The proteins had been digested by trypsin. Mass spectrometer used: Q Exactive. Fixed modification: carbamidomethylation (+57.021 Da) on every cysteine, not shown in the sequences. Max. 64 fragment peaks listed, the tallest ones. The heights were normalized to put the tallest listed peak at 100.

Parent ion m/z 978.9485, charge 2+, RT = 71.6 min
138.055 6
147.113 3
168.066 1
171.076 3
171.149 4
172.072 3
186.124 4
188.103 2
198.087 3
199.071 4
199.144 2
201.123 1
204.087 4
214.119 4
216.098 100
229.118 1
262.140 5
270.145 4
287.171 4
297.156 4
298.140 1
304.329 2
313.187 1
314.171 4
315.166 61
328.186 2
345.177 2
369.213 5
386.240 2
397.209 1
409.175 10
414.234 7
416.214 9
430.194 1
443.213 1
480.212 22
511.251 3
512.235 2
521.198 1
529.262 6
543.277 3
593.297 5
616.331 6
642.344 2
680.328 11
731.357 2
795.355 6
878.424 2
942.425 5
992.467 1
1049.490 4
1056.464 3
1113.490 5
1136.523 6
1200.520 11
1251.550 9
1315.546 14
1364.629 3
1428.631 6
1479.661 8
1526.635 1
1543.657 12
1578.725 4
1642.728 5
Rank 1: TNVVDLDSGNFDSIAM[+15.9949]DK
Confidence: 99%
Mass error: +2.2 ppm
Cleavages seen: 16 of 17
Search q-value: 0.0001
Precursor neutral mass: 1955.882 Da
Residues the ladder does not order: T1-N2
What each peak is: 147.113 y1; 171.149 VV-CO internal; 172.072 GN internal; 186.124 NV-CO internal; 188.103 a2; 198.087 b2-H2O; 199.071 b2-NH3; 199.144 VV internal; 201.123 SI internal; 214.119 NV internal; 216.098 b2; 229.118 DL internal; 262.140 y2; 287.171 a3; 297.156 b3-H2O; 298.140 b3-NH3; 313.187 NVV internal; 314.171 VVD internal; 315.166 b3; 328.186 VDL internal; 345.177 y3-CH4SO; 386.240 a4; 397.209 b4-NH3; 409.175 y3; 414.234 b4; 416.214 y4-CH4SO; 443.213 VDLD internal; 480.212 y4; 511.251 b5-H2O; 512.235 b5-NH3; 529.262 b5; 593.297 y5; 616.331 y6-CH4SO; 642.344 b6; 680.328 y6; 731.357 y7-CH4SO; 795.355 y7; 878.424 y8-CH4SO; 942.425 y8; 992.467 y9-CH4SO; 1049.490 y10-CH4SO; 1056.464 y9; 1113.490 y10; 1136.523 y11-CH4SO; 1200.520 y11; 1251.550 y12-CH4SO; 1315.546 y12; 1364.629 y13-CH4SO; 1428.631 y13; 1479.661 y14-CH4SO; 1526.635 y14-NH3; 1543.657 y14; 1578.725 y15-CH4SO; 1642.728 y15